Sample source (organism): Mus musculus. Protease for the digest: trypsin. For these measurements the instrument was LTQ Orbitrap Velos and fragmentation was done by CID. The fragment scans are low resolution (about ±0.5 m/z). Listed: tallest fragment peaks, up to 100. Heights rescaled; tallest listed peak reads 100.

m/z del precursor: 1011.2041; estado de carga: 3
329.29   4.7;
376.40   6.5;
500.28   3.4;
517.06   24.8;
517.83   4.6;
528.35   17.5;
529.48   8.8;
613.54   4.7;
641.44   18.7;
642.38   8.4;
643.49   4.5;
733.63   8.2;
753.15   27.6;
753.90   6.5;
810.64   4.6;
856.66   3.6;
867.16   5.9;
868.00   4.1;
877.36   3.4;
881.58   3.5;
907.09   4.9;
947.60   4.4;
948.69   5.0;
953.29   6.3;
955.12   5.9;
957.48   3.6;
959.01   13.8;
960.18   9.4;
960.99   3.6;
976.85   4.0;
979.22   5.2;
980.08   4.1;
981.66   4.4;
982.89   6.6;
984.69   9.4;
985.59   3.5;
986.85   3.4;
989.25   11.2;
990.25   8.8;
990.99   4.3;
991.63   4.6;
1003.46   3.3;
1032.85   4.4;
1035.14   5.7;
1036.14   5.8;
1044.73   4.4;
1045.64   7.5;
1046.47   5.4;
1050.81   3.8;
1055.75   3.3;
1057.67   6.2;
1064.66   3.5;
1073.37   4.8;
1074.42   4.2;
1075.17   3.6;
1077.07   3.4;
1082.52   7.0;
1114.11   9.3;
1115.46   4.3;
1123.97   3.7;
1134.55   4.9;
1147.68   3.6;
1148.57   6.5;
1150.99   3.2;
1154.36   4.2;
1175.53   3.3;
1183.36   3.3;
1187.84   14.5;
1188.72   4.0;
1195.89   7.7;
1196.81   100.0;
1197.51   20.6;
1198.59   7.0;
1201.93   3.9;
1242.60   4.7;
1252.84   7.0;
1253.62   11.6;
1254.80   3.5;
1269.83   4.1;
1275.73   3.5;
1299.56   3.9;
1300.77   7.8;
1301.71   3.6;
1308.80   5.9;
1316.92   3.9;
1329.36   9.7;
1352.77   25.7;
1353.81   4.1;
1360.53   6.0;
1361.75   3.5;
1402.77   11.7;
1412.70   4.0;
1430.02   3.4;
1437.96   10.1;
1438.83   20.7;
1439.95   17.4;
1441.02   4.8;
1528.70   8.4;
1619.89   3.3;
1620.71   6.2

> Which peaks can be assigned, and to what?
mz,ion
329.29,b(1)
376.40,y(1)
500.28,a(3)
517.06,y(4)++
528.35,b(3)
641.44,b(4)
642.38,b(4) 13C
733.63,y(2)
753.15,y(7)++
867.16,y(9)++
1032.85,y(4)
1252.84,y(15)++
1299.56,b(9)
1316.92,y(16)++
1412.70,b(10)
1619.89,y(8)

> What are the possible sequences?
(tmt)-VAQIPFC(nem)GEIDC(nem)EDWIK(tmt)K(tmt) - 99%

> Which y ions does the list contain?
y1, y2, y4, y7, y8, y9, y15 and y16.

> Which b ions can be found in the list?
b1, b3, b4, b9 and b10.

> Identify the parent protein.
Bifunctional glutamate/proline--tRNA ligase (Eprs1, Q8CGC7), residues 1442 to 1459.

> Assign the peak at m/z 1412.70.
The ion at m/z 1412.70 is b(10), corresponding to the first 10 residues (VAQIPFCGEI), charge 1+.